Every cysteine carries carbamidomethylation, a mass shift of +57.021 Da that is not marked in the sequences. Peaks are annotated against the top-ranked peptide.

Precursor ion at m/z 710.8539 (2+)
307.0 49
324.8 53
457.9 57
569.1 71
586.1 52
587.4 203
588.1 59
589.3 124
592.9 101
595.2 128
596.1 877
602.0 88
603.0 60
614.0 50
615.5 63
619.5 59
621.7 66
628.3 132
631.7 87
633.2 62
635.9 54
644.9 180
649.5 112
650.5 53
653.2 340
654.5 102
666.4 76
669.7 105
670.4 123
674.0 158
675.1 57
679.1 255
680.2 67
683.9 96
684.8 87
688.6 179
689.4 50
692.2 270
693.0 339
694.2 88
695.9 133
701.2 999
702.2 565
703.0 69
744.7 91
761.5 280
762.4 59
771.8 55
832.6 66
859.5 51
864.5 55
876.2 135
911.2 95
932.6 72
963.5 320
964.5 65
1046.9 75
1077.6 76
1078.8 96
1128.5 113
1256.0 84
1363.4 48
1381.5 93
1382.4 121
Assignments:
- y5, 589.3
- y7 +AT, 761.5
- y9 +SD, 963.5
- y10 +N, 1077.6
- y11^2 +L, 596.1
- y12^2 +D, 653.2
- y8-NH3, 859.5
- b11-H2O, 1128.5
- y7 M+1, 762.4
- y9 M+1, 964.5
Rank 1: DDLNSDATNTVKK
Confidence: 0.99
Modified residues: none
Source protein: Glyoxal oxidase (M408DRAFT_77965, A0A0C3AT25)
Neutral mass: 1419.693 Da
Order not shown by the fragments: S5-D6, A7-T8, N9-K13

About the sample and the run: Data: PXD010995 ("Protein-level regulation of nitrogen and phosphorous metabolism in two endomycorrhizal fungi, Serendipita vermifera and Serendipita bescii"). The sample comes from Serendipita vermifera MAFF 305830. Sample conditions: method: 2D LC-MS/MS, LTQ Orbitrap. Digestion: trypsin. Fragment tolerance: 0.5 m/z.